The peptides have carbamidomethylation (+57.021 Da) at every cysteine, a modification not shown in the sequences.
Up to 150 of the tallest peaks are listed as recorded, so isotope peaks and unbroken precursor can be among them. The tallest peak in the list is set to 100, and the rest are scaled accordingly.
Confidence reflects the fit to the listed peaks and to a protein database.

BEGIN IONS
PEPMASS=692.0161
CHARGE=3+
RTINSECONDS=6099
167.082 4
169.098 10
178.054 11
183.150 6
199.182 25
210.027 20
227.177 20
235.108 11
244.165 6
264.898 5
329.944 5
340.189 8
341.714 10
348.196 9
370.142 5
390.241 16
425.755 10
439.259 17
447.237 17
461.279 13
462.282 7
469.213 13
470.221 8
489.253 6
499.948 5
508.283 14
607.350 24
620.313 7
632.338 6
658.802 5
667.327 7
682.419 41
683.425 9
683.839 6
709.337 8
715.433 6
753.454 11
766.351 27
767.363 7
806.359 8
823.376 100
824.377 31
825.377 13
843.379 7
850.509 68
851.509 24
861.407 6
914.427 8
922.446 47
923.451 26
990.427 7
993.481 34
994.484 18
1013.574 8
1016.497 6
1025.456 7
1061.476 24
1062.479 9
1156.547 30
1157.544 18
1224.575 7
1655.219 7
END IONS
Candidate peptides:
1. SNCK[Crotonyl]PSTFAYPAPLEVPK, probability 0.25
2. another sequence or form, probability 0.75
Precursor neutral mass: 2073.026 Da
Peak assignments:
244.165 y2
682.419 y6
341.714 y6++
753.454 y7
850.509 y8
425.755 y8++
1013.574 y9
843.379 b7
990.427 b8
1061.476 b9
607.350 y11-H2O++
340.189 int. PLE
439.259 int. PLEV
683.425 y6 isotope
851.509 y8 isotope
1062.479 b9 isotope

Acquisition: The sample under study is from Homo sapiens. The sample: strain: Huh7.5; material: hepatoma cells; treatment: transfected with eYFP-ATZ; extract: GFP-Trap pull-down of eYFP-ATZ. enzyme=trypsin. Fragmented by HCD.